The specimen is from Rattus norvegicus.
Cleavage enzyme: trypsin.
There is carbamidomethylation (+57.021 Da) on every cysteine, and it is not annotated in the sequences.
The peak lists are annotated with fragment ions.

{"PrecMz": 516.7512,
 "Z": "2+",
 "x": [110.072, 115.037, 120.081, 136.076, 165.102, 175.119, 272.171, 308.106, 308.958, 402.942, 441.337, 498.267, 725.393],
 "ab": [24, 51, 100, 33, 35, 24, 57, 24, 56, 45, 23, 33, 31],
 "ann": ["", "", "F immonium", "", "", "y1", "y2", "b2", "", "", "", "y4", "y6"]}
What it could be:
* FCNLPEPR: 99%
Molecular formula: C45H69N13O13S
Precursor neutral mass: 1031.488 Da